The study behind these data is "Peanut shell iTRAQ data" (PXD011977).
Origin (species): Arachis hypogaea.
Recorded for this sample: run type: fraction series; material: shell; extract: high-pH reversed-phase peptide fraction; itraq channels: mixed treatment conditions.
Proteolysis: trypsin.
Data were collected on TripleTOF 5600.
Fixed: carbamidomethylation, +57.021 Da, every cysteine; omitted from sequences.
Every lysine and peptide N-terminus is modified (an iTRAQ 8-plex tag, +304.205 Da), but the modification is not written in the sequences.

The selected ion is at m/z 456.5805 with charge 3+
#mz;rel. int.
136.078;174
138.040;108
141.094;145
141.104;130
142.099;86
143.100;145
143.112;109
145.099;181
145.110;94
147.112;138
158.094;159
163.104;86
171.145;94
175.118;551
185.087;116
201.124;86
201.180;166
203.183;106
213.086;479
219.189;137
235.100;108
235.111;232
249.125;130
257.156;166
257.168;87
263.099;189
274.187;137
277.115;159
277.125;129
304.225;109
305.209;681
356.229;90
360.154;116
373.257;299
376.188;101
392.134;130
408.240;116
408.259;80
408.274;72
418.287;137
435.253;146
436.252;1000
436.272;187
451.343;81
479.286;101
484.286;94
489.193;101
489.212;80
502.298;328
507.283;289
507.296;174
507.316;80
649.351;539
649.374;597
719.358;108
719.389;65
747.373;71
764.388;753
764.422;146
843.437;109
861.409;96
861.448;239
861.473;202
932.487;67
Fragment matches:
175.118,y1 +R
274.187,y2 +V
373.257,y3 +V
502.298,y4 +E
649.374,y5 +F
764.388,y6 +D
861.448,y7 +P
932.487,y8 +A
436.252,b1 +M
507.296,b2 +A
719.358,b4 +PD
158.094,y1-NH3
257.156,y2-NH3
356.229,y3-NH3
484.286,y4-H2O
747.373,y6-NH3
843.437,y7-H2O
408.259,a1
479.286,a2
213.086,int(PD)
235.111,int(DF-CO)
249.125,int(FE-CO)
263.099,int(DF)
277.115,int(FE)
360.154,int(PDF)
376.188,int(FEV)
489.193,int(PDFE)
305.209,intact tag
Sequence: MAPDFEVVR
Reliability: confident, 99%
Mods: only the fixed ones
Formula: C54[13C]7H98N15[15N]O17S
Calculated mass: 1366.7222 Da
Matched intensity: 60%
Bonds covered: 8 of 8
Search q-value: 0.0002
Observed mass: 1366.720 Da
Stretches of unproven order: none